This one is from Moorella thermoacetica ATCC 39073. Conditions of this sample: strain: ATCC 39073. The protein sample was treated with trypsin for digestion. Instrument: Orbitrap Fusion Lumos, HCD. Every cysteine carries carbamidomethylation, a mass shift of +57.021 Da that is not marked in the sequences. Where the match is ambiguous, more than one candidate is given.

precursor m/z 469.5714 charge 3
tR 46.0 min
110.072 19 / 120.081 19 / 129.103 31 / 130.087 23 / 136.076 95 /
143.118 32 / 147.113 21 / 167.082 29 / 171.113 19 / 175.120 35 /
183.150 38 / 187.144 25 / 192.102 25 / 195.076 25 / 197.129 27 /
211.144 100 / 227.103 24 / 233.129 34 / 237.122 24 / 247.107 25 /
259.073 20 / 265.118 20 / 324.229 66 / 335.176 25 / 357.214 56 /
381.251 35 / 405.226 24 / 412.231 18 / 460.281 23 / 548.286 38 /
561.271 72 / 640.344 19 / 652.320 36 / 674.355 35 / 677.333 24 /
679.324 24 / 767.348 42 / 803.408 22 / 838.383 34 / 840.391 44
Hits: {"EM(+15.99)LTLYLDHQK": "strong"}
Mods: oxidation on M2; Monoisotopic mass: 1405.6912 Da; Observed mass: 1405.692 Da; Stretches of unproven order: E1-L5, L7-D8, H9-Q10
Peak identities: 147.11 (y1+), 412.23 (y3+), 640.34 (y5+), 803.41 (y6+), 129.10 (y1-H2O+), 130.09 (y1-NH3+), 259.07 (b2-H2O+), 110.07 (Imm-H), 136.08 (Imm-Y)